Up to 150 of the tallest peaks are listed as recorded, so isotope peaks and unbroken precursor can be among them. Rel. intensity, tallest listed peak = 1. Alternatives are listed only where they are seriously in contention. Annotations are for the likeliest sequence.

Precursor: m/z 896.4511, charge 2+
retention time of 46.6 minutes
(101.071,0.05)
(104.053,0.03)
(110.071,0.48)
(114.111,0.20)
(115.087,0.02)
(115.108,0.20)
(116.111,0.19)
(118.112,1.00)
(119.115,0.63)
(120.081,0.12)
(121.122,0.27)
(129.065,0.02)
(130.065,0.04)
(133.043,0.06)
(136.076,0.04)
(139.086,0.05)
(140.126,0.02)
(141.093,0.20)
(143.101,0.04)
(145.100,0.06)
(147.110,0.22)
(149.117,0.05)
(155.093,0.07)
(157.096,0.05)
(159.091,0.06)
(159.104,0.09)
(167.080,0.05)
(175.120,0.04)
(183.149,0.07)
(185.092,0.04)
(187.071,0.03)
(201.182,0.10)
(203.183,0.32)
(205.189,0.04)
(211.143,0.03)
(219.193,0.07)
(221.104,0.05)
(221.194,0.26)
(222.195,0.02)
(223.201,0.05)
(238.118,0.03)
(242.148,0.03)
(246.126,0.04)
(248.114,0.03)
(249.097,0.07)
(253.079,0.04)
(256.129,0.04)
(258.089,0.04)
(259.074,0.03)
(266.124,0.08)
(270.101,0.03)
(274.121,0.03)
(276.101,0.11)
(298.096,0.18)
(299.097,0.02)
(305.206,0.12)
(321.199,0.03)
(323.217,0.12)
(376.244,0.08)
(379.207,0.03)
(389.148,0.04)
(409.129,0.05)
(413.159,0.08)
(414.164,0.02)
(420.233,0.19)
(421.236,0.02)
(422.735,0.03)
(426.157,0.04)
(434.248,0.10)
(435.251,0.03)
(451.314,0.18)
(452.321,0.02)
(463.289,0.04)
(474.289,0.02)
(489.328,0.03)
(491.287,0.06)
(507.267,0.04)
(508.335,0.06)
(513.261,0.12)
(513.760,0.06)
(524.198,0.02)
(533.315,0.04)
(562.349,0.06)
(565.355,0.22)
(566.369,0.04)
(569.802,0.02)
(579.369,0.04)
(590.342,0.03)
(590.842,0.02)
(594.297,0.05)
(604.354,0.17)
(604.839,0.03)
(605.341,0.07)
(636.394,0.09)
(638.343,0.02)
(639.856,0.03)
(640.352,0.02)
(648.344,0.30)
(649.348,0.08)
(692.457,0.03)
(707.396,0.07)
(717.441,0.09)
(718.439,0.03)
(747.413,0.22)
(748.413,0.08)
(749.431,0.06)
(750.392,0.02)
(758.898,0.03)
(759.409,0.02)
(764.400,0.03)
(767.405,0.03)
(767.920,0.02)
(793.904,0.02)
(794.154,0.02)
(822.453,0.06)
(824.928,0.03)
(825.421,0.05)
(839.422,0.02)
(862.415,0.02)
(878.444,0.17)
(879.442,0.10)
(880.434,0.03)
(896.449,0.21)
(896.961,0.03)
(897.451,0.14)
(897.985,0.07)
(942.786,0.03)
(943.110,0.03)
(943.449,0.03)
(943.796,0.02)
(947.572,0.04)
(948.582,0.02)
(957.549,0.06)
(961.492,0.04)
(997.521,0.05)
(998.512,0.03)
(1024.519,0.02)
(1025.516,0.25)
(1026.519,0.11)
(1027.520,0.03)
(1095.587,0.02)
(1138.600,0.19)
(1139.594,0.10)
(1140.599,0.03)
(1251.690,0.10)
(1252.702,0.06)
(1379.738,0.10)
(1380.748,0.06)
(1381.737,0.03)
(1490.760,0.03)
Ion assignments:
276.101	y2
413.159	y3
420.233	b1
507.267	b2
594.297	b3
707.396	b4
764.400	b5
878.444	b6
1025.516	b7
1138.600	b8
1251.690	b9
1379.738	b10
758.898	b11 2+
258.089	y2-H2O
524.198	y4-NH3
750.392	b11-NH3 2+
997.521	a7
896.449	prec 2+
379.207	internal IQH
101.071	immonium Q
110.071	immonium H
133.043	immonium C(cam)
114.111	reporter ion
115.108	reporter ion
116.111	reporter ion
118.112	reporter ion
119.115	reporter ion
121.122	reporter ion
414.164	y3 isotope
421.236	b1 isotope
879.442	b6 isotope
1026.519	b7 isotope
1027.520	b7 2nd isotope
1139.594	b8 isotope
1140.599	b8 2nd isotope
1252.702	b9 isotope
1380.748	b10 isotope
Candidates:
1) [iTRAQ8plex]-DSSLGNFIIQHC[Carbamidomethyl]P (99%)
Formula: C71[13C]7H122N21[15N]O24S
Explained intensity: 44%
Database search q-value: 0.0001
Protein match: Leucine rich repeat only protein 3 (A0A2R3SJZ5)
Position in protein: 341-353
Species: Penaeus vannamei
Observed mass: 1790.888 Da
Termini: one end was not made by the enzyme
Order taken from the database: C12-P13

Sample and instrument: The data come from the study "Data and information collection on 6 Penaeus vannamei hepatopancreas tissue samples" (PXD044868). Species: Penaeus vannamei. Sample details: material: hepatopancreas; treatment: white spot syndrome virus infection; time: 12 h post infection. Proteins were cut into peptides with trypsin. Acquisition was done on Q Exactive HF.